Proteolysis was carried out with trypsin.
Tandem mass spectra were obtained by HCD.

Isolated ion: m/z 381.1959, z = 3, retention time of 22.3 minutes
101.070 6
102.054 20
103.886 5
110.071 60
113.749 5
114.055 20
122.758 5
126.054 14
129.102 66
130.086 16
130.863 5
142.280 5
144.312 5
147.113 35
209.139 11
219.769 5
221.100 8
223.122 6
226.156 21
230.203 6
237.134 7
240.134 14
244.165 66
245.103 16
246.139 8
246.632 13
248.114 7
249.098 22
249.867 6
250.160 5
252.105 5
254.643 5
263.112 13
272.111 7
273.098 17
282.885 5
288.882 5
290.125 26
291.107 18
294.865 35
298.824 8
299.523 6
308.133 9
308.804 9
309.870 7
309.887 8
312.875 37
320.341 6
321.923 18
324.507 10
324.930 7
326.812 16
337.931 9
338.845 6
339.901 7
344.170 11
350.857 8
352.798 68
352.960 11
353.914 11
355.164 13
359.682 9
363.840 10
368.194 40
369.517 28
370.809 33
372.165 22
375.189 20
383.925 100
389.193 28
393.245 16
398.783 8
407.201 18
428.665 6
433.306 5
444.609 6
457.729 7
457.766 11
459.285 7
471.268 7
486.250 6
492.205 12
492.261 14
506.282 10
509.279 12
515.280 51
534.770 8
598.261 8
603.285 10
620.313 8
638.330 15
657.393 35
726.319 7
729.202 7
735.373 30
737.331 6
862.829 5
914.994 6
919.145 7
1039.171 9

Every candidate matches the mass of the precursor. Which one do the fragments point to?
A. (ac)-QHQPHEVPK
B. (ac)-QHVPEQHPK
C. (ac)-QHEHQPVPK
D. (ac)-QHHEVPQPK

(ac)-QHVPEQHPK, candidate B.

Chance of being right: 0.99
Identified fragments: y1 (147.113), y2 (244.165), y4 (509.279), y5 (638.330), y6 (735.373), y6++ (368.194), y8++ (486.250), y8+++ (324.507), b2 (308.133), b3 (407.201), y1-H2O (129.102), y1-NH3 (130.086), y2-H2O (226.156), y4-NH3 (492.261), y4-NH3++ (246.632), y5-H2O (620.313), y6-NH3++ (359.682), b2-H2O (290.125), b2-NH3 (291.107), b3-H2O (389.193), precursor-H2O+++ (375.189), immonium Q (101.070), immonium E (102.054), immonium H (110.071)